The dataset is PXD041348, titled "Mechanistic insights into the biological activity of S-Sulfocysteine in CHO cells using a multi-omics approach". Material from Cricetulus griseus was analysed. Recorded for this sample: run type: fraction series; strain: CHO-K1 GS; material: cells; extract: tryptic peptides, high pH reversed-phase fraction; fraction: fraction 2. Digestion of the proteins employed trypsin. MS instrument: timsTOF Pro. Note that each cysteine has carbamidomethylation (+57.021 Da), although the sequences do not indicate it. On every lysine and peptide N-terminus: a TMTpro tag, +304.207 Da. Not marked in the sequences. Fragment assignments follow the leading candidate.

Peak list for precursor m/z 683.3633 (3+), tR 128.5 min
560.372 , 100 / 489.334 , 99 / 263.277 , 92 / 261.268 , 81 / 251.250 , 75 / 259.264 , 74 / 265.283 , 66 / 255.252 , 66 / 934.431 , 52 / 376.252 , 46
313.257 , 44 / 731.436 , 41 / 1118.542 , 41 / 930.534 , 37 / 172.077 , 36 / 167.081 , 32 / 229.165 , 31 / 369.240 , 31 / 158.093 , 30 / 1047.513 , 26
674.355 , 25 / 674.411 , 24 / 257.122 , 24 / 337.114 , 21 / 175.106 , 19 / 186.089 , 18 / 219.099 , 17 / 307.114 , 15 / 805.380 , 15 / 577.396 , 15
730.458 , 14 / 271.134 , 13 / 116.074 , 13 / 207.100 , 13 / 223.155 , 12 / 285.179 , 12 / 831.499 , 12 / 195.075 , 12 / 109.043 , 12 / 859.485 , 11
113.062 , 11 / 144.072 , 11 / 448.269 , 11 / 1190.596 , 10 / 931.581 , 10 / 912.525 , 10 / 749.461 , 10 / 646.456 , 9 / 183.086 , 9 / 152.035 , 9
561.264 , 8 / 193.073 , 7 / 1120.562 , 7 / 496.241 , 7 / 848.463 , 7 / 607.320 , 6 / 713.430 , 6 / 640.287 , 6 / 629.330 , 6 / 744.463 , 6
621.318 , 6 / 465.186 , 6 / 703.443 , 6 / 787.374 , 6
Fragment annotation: 144.07 is y2-NH3 2+, 158.09 is y1-NH3, 257.12 is internal GQA, 376.25 is b1, 489.33 is b2, 560.37 is b3, 561.26 is y4, 674.36 is y5, 674.41 is b4, 703.44 is a5, 713.43 is b5-H2O, 731.44 is b5, 787.37 is y6-H2O, 805.38 is y6, 831.50 is a6, 859.49 is b6, 912.53 is b7-H2O, 930.53 is b7, 934.43 is y7, 1047.51 is y8, 1118.54 is y9
Best candidate: AIANGQAALEMLQEER - 0.99
Mods: only the fixed ones | Calculated monoisotopic mass: 2047.0693 Da | Cleavages seen: 12 of 15 | Observed mass: 2047.068 Da | Order not fixed by the main ion series: Q13-R16